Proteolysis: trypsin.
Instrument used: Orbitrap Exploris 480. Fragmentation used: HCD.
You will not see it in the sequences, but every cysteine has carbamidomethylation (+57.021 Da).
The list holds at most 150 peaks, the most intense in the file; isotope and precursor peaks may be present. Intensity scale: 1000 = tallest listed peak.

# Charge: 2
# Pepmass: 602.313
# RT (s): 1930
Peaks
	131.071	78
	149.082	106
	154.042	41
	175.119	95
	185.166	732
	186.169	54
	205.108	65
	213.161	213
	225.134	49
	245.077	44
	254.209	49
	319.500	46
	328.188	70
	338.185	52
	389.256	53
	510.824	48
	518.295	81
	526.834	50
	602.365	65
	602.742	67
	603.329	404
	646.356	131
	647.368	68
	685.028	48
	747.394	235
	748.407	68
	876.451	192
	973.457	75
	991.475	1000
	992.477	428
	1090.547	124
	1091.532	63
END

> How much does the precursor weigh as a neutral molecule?
1202.611 Da, obtained as 2 × (m/z − 1.00728).

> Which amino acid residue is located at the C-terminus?
Residue: arginine (R).

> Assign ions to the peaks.
175.12 y1; 185.17 a2; 186.17 a2 M+1; 213.16 b2; 245.08 internal DE; 328.19 b3; 389.26 y3; 518.30 y4; 646.36 y5; 747.39 y6; 876.45 y7; 973.46 y8-H2O; 991.48 y8; 992.48 y8 M+1; 1090.55 y9

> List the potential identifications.
LVDETQETLR [99%]

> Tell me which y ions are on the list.
y1, y3, y4, y5, y6, y7, y8 and y9.

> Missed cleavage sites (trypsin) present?
No.